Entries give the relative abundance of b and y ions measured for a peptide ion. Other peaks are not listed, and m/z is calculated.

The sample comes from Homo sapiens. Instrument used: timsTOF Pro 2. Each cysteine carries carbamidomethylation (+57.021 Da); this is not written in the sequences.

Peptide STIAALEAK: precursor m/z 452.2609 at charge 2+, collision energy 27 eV
Mz: 460.277; ab: 932; id: y(4)+
Mz: 531.314; ab: 533; id: y(5)+
Mz: 602.351; ab: 932; id: y(6)+
Mz: 715.435; ab: 999; id: y(7)+
Mz: 816.483; ab: 616; id: y(8)+

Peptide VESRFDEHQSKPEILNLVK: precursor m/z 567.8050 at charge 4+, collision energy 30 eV
Mz: 432.198; ab: 662; id: b(7)++
Mz: 463.289; ab: 576; id: y(8)++
Mz: 473.308; ab: 434; id: y(4)+
Mz: 500.728; ab: 999; id: b(8)++
Mz: 564.757; ab: 543; id: b(9)++
Mz: 586.392; ab: 489; id: y(5)+
Mz: 608.273; ab: 912; id: b(10)++
Mz: 619.320; ab: 423; id: b(5)+
Mz: 634.882; ab: 423; id: y(11)++
Mz: 672.321; ab: 684; id: b(11)++
Mz: 699.476; ab: 413; id: y(6)+
Mz: 703.412; ab: 521; id: y(12)++
Mz: 734.347; ab: 630; id: b(6)+
Mz: 785.368; ab: 597; id: b(13)++
Mz: 863.389; ab: 684; id: b(7)+
Mz: 925.572; ab: 119; id: y(8)+
Mz: 955.474; ab: 619; id: b(16)++
Mz: 1000.448; ab: 271; id: b(8)+
Mz: 1140.699; ab: 413; id: y(10)+
Mz: 1343.634; ab: 391; id: b(11)+

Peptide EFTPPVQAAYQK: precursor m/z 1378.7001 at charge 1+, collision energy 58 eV
Mz: 438.235; ab: 253; id: y(3)+
Mz: 509.272; ab: 284; id: y(4)+
Mz: 572.271; ab: 302; id: b(5)+
Mz: 580.309; ab: 186; id: y(5)+
Mz: 671.340; ab: 377; id: b(6)+
Mz: 708.367; ab: 391; id: y(6)+
Mz: 799.398; ab: 298; id: b(7)+
Mz: 807.436; ab: 67; id: y(7)+
Mz: 870.436; ab: 213; id: b(8)+
Mz: 904.489; ab: 293; id: y(8)+
Mz: 941.473; ab: 275; id: b(9)+
Mz: 1001.541; ab: 999; id: y(9)+
Mz: 1102.589; ab: 169; id: y(10)+
Mz: 1104.536; ab: 377; id: b(10)+
Mz: 1232.595; ab: 155; id: b(11)+
Mz: 1249.658; ab: 67; id: y(11)+

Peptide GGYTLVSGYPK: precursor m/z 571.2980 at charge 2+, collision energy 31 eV
Mz: 244.166; ab: 237; id: y(2)+
Mz: 278.114; ab: 552; id: b(3)+
Mz: 379.161; ab: 358; id: b(4)+
Mz: 407.229; ab: 179; id: y(3)+
Mz: 464.250; ab: 520; id: y(4)+
Mz: 492.245; ab: 121; id: b(5)+
Mz: 551.282; ab: 626; id: y(5)+
Mz: 591.314; ab: 263; id: b(6)+
Mz: 650.351; ab: 999; id: y(6)+
Mz: 678.346; ab: 242; id: b(7)+
Mz: 763.435; ab: 321; id: y(7)+
Mz: 864.483; ab: 479; id: y(8)+
Mz: 898.430; ab: 216; id: b(9)+
Mz: 1027.546; ab: 368; id: y(9)+

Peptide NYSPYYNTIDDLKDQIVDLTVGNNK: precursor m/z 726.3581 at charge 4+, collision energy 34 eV
Mz: 261.156; ab: 613; id: y(2)+
Mz: 278.114; ab: 356; id: b(2)+
Mz: 365.146; ab: 431; id: b(3)+
Mz: 432.220; ab: 999; id: y(4)+
Mz: 531.289; ab: 469; id: y(5)+
Mz: 600.833; ab: 833; id: y(11)++
Mz: 625.262; ab: 651; id: b(5)+
Mz: 632.336; ab: 189; id: y(6)+
Mz: 722.394; ab: 394; id: y(13)++
Mz: 788.325; ab: 310; id: b(6)+
Mz: 860.447; ab: 507; id: y(8)+
Mz: 893.963; ab: 583; id: y(16)++
Mz: 902.368; ab: 280; id: b(7)+
Mz: 915.913; ab: 394; id: b(15)++
Mz: 950.505; ab: 462; id: y(17)++
Mz: 959.516; ab: 379; id: y(9)+
Mz: 1001.029; ab: 515; id: y(18)++
Mz: 1003.416; ab: 303; id: b(8)+
Mz: 1079.502; ab: 492; id: b(18)++

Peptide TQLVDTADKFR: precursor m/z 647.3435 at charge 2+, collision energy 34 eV
Mz: 230.114; ab: 250; id: b(2)+
Mz: 343.198; ab: 294; id: b(3)+
Mz: 442.266; ab: 177; id: b(4)+
Mz: 450.282; ab: 330; id: y(3)+
Mz: 557.293; ab: 145; id: b(5)+
Mz: 565.309; ab: 262; id: y(4)+
Mz: 636.346; ab: 177; id: y(5)+
Mz: 737.394; ab: 379; id: y(6)+
Mz: 844.405; ab: 64; id: b(8)+
Mz: 852.421; ab: 850; id: y(7)+
Mz: 951.489; ab: 391; id: y(8)+
Mz: 972.500; ab: 109; id: b(9)+
Mz: 1064.573; ab: 999; id: y(9)+

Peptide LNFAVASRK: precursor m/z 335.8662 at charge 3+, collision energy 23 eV
Mz: 280.679; ab: 999; id: y(5)++
Mz: 389.732; ab: 389; id: y(7)++
Mz: 390.246; ab: 725; id: y(3)+
Mz: 461.283; ab: 589; id: y(4)+
Mz: 560.352; ab: 526; id: y(5)+
Mz: 631.389; ab: 526; id: y(6)+

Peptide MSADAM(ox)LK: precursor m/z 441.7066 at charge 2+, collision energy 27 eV
Mz: 260.197; ab: 320; id: y(2)+
Mz: 405.144; ab: 104; id: b(4)+
Mz: 407.232; ab: 296; id: y(3)+
Mz: 478.269; ab: 456; id: y(4)+
Mz: 593.296; ab: 668; id: y(5)+
Mz: 623.216; ab: 240; id: b(6)+
Mz: 664.333; ab: 759; id: y(6)+
Mz: 736.300; ab: 285; id: b(7)+
Mz: 751.365; ab: 999; id: y(7)+

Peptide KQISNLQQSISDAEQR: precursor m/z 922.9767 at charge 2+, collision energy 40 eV
Mz: 257.161; ab: 558; id: b(2)+
Mz: 303.178; ab: 596; id: y(2)+
Mz: 370.245; ab: 318; id: b(3)+
Mz: 432.220; ab: 837; id: y(3)+
Mz: 457.277; ab: 279; id: b(4)+
Mz: 503.257; ab: 581; id: y(4)+
Mz: 571.320; ab: 294; id: b(5)+
Mz: 618.284; ab: 488; id: y(5)+
Mz: 684.404; ab: 256; id: b(6)+
Mz: 705.316; ab: 999; id: y(6)+
Mz: 812.462; ab: 550; id: b(7)+
Mz: 818.400; ab: 759; id: y(7)+
Mz: 905.432; ab: 333; id: y(8)+
Mz: 940.521; ab: 635; id: b(8)+
Mz: 1033.491; ab: 875; id: y(9)+
Mz: 1140.637; ab: 418; id: b(10)+
Mz: 1161.549; ab: 434; id: y(10)+
Mz: 1274.634; ab: 441; id: y(11)+
Mz: 1342.696; ab: 147; id: b(12)+
Mz: 1388.676; ab: 155; id: y(12)+
Mz: 1475.708; ab: 186; id: y(13)+
Mz: 1588.792; ab: 302; id: y(14)+